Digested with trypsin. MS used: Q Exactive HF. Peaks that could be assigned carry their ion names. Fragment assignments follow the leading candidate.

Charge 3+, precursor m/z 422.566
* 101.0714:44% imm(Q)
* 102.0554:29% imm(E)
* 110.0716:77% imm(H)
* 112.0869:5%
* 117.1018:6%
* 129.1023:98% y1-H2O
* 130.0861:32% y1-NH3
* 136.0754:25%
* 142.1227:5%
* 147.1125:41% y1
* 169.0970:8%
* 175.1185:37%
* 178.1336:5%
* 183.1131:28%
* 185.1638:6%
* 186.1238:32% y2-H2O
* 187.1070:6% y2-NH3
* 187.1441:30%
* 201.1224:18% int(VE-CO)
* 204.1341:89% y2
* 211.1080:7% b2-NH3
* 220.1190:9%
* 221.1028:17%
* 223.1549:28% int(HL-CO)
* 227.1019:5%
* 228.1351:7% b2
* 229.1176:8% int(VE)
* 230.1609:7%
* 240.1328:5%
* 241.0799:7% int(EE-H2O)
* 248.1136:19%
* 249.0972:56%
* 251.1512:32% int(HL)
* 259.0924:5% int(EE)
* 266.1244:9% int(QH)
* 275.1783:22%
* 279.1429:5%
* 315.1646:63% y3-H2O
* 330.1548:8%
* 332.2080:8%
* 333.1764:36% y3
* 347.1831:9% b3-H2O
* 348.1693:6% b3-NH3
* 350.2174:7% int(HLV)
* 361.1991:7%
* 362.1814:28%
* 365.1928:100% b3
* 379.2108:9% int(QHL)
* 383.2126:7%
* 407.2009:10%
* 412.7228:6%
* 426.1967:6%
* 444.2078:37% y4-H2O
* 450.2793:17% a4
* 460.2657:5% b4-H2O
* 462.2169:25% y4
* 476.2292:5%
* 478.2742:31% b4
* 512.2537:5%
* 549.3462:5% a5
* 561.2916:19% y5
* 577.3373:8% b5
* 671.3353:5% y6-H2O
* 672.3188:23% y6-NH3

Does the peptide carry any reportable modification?
No.

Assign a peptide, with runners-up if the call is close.
VQHLVQVEEGK
Certainty: 99%

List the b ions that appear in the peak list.
b2, b3, b4 and b5.

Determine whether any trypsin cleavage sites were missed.
No.

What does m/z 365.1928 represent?
m/z 365.1928, ion b3, the first 3 residues (VQH), charge 1+.

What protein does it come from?
Large ribosomal subunit protein uL30 (rpmD, A0A1I7NCP3, Hyphomicrobium facile), residues 53 to 63.